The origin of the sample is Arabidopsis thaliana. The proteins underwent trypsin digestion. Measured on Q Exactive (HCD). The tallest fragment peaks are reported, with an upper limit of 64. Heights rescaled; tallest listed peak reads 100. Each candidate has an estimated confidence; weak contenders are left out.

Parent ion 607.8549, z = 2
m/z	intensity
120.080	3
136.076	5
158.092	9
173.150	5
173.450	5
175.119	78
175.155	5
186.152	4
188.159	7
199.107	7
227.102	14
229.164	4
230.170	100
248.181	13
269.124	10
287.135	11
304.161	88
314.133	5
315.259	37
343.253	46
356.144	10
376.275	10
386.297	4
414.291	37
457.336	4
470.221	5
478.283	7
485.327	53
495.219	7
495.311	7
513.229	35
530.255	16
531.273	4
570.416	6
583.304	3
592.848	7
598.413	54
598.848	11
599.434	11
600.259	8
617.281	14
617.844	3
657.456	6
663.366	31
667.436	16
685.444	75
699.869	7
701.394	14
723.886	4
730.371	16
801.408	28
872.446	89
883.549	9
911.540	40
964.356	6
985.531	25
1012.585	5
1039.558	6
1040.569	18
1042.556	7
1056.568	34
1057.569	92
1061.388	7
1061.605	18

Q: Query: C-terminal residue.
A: It is arginine (R).

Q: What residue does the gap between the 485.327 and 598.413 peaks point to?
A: Observed 113.086, residue mass 113.084, matched to leucine or isoleucine (L/I).

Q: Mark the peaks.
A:
158.09 → y1-NH3
175.12 → y1
199.11 → internal PE-CO
227.10 → internal PE
230.17 → tag ion
287.14 → y2-NH3
304.16 → y2
314.13 → internal SPE
315.26 → a1
343.25 → b1
356.14 → internal PEE
386.30 → a2
414.29 → b2
457.34 → a3
485.33 → b3
513.23 → y4-NH3
530.26 → y4
570.42 → a4
598.41 → b4
598.85 → prec-H2O++
600.26 → y5-NH3
617.28 → y5
667.44 → b5-H2O
685.44 → b5
730.37 → y6
801.41 → y7
872.45 → y8
883.55 → a7
911.54 → b7

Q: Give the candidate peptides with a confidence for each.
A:
1. (+229.16)-IAALSPEER - highly likely

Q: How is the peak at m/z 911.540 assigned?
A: m/z 911.540 represents b7, namely the first 7 residues (IAALSPE), charge 1+.

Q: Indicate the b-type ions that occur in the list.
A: b1, b2, b3, b4, b5 and b7.

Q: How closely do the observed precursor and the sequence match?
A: m/z calculated: 607.8507. Resulting error: +6.8 ppm.

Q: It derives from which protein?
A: Large ribosomal subunit protein bL12 C-terminal domain-containing protein (At3g06040, A0A384L0Y5), residues 67 to 75; number of other genes with the same peptide: 3.